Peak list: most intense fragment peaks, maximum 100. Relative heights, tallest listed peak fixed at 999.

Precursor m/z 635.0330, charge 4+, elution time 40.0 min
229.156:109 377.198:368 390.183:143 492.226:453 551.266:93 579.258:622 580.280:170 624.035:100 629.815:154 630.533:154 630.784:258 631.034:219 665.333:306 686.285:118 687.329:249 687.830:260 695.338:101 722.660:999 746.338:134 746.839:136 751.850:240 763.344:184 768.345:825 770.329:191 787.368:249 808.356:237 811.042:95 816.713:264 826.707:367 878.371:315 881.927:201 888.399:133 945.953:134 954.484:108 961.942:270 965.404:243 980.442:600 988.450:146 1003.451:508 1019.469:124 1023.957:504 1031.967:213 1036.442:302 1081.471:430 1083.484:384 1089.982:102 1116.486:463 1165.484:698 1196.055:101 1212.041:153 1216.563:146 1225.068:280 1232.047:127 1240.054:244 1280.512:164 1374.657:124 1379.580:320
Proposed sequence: AKC(cam)DSSPDSAEDVRKVC(cam)QDC(cam)PL
How sure: 99%
Modified residues: carbamidomethylation on C3, carbamidomethylation on C17 and carbamidomethylation on C20 | Chemical formula: C100H165N31O40S3 | Mass error: +1.4 ppm | Intensity explained: 76% | Bonds covered: 16 of 21 | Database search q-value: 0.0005
Interpreted peaks:
229.156  y2
1019.469  y8
695.338  y11++
988.450  y17++
1031.967  y18++
1003.451  z8
580.280  z9++
629.815  z10++
687.329  z11++
751.850  z12++
787.368  z13++
888.399  z15++
980.442  z17++
1023.957  z18++
1081.471  z19++
770.329  b20+++
377.198  c3
492.226  c4
579.258  c5
763.344  c7
878.371  c8
965.404  c9
1036.442  c10
1165.484  c11
1280.512  c12
1379.580  c13
768.345  c14++
881.927  c16++
961.942  c17++
1083.484  c19++
722.660  c19+++
808.356  c21+++
1374.657  z11+H
630.533  precursor-H2O++++
630.784  precursor-NH3++++
631.034  precursor-NH3++++ iso1
687.830  z11++ iso1

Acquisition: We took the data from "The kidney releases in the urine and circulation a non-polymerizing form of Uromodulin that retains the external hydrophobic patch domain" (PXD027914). The sample was prepared from Homo sapiens. Experimental condition: method: Orbitrap Fusion Lumos, chymotrypsin digest, EThcD. Protease for the digest: chymotrypsin. Fragmentation: EThcD.